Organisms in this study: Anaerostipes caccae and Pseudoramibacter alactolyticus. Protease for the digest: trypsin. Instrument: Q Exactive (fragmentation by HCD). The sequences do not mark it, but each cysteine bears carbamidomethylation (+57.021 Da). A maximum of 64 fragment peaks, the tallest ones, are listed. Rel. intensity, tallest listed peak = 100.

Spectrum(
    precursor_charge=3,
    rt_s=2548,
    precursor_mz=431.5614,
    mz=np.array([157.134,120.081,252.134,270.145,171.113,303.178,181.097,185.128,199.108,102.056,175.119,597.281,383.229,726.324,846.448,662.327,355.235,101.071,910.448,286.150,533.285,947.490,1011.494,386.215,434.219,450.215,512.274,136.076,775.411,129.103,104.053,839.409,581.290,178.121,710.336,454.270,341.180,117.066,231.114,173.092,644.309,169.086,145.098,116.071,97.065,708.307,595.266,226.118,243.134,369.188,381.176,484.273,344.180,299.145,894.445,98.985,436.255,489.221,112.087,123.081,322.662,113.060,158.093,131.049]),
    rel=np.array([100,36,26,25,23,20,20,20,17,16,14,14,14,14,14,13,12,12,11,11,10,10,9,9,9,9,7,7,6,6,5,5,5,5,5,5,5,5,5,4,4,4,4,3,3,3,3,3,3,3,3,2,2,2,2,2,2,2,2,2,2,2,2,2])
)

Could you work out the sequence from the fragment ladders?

Taking the precursor at m/z 431.5614 with its charge of 3+, we get a neutral mass of 1291.662 Da.

The y series is read from the C-terminus and starts from water plus a proton (19.018):
y1 175.119: +156.101 = R
y2 303.178: +128.059 = Q
y3 450.215: +147.037 = M(+15.99)
y4 597.281: +147.066 = F
y5 726.324: +129.043 = E
y6 839.409: +113.085 = L/I
y7 910.448: +71.039 = A
y8 1011.494: +101.046 = T
From the final y ion to the whole peptide (MH+): 281.18 = an unassigned stretch

b series, read from the N-terminus, beginning at a proton (1.007):
b2 185.128: +184.121 = possibly A + L/I (order not shown)
b4 383.229: +198.101 = possibly P + T (order not shown)
b5 454.270: +71.041 = A

Joining the ladders at b 185.128 and y 1011.494: 97.05 = P

Reading, N- to C-terminus: [gap 184.121]PTALEFM(ox)QR (unresolved stretches are given as masses). Leu and Ile weigh the same, so both are written L.

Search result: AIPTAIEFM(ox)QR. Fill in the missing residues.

The gap of 184.121 is AI, calculated 184.121.
Total: 1291.659 Da calculated, 1291.662 Da from the precursor.

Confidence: 99%
Peak assignments:
* 175.119 = y1
* 303.178 = y2
* 450.215 = y3
* 597.281 = y4
* 299.145 = y4++
* 726.324 = y5
* 839.409 = y6
* 910.448 = y7
* 1011.494 = y8
* 185.128 = b2
* 383.229 = b4
* 454.270 = b5
* 158.093 = y1-NH3
* 286.150 = y2-NH3
* 386.215 = y3-CH4SO
* 533.285 = y4-CH4SO
* 662.327 = y5-CH4SO
* 775.411 = y6-CH4SO
* 846.448 = y7-CH4SO
* 947.490 = y8-CH4SO
* 436.255 = b5-H2O
* 157.134 = a2
* 355.235 = a4
* 145.098 = int. TA-CO
* 171.113 = int. PT-CO
* 173.092 = int. TA
* 181.097 = int. PT-H2O
* 199.108 = int. PT
* 243.134 = int. IE
* 252.134 = int. PTA-H2O
* 270.145 = int. PTA
* 512.274 = int. PTAIE
* 101.071 = immonium Q
* 102.056 = immonium E
* 104.053 = immonium M
* 112.087 = immonium R-NH3
* 120.081 = immonium F